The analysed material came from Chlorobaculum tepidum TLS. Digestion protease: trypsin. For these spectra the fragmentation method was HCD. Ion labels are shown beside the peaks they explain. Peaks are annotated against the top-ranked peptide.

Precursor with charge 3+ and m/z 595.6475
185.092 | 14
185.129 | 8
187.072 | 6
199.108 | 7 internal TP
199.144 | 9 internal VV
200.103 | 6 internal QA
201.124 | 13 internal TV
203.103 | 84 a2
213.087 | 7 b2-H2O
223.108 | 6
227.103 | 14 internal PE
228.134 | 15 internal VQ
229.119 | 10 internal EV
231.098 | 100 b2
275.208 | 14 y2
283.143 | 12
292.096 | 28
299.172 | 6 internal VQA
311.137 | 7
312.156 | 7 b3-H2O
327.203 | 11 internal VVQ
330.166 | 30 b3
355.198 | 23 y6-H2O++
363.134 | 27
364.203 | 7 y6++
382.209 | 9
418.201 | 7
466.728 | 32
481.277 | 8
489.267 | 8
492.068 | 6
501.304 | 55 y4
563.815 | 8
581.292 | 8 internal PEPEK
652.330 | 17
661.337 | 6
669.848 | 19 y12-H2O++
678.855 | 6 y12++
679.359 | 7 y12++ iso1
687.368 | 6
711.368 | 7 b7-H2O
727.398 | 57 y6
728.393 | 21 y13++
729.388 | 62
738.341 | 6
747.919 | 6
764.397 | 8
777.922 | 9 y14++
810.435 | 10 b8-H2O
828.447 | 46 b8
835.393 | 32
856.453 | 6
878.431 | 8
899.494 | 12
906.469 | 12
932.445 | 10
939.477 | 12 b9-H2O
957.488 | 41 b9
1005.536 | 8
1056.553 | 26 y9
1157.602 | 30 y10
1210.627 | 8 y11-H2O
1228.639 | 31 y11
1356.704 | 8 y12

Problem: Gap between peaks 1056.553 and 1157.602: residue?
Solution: With a residue mass of 101.048, threonine (T) matches the gap of 101.049.

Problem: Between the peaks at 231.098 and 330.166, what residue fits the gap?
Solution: Subtraction gives 99.068, which matches the residue mass of valine (V) (99.068).

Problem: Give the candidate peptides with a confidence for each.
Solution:
  TEVVQATVETPEPEKK (prob. 0.99)

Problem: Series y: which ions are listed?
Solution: y2, y4, y6, y9, y10, y11, y12, y13 and y14.

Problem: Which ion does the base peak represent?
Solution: m/z 231.098 is identified as b2, representing the first 2 residues (TE), charge 1+.

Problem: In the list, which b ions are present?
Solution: b2, b3, b8 and b9.

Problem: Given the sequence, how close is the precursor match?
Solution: The computed m/z is 595.6474; the error is therefore +0.2 ppm.